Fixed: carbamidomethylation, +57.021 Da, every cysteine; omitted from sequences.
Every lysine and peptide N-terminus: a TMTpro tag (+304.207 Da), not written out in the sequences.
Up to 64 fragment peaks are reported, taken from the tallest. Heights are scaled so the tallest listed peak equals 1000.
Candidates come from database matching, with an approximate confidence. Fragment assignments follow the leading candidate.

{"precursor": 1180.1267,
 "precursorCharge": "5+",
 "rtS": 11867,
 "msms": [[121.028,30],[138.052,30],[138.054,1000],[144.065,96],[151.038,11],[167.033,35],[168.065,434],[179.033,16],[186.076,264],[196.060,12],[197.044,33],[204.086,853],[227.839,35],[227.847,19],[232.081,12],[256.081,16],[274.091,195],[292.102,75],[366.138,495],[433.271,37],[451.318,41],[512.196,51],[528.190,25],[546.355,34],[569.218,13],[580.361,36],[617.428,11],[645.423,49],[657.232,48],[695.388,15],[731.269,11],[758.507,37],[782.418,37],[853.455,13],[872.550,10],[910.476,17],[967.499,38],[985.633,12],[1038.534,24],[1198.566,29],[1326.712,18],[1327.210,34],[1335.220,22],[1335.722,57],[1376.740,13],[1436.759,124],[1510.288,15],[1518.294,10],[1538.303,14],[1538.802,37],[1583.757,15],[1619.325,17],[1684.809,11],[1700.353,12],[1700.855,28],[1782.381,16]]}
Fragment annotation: y1+ 451.32 | y2+ 580.36 | y3+ 695.39 | y4+ 782.42 | y5+ 853.46 | y6+ 910.48 | y7+ 967.50 | y8+ 1038.53 | y9+ 1198.57 | y13+ 1583.76 | y14+ 1684.81 | b1+ 433.27 | b2+ 546.36 | b3+ 645.42 | b4+ 758.51 | b5+ 872.55 | b6+ 985.63 | a3+ 617.43 | HexNAc fragment oxonium 138.05 | HexNAc fragment oxonium 144.07 | HexNAc-2H2O oxonium 168.07 | HexNAc-H2O oxonium 186.08 | HexNAc oxonium 204.09 | NeuAc-H2O oxonium 274.09 | NeuAc oxonium 292.10 | HexHexNAc oxonium 366.14 | HexHexNAcFuc oxonium 512.20 | Hex2HexNAc oxonium 528.19 | HexHexNAcNeuAc oxonium 657.23 | Y0++ 1335.22 | Y1++ 1436.76 | Y2++ 1538.30 | Y3++ 1619.33 | Y4++ 1700.35 | Y0++ 13C 1335.72 | Y2++ 13C 1538.80 | Y4++ 13C 1700.86
What it could be:
- QLVLNLTGNTLCAGGASDEK, glycosylated (about 3227 Da of glycan, composition uncertain) 0.90

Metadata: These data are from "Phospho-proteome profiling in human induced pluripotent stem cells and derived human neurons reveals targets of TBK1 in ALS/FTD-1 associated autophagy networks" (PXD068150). The sample was taken from Homo sapiens. Recorded for this sample: method: TMTpro 18-plex, Orbitrap HCD MS2. The peptides come from proteins digested with trypsin. The fragments were produced by HCD.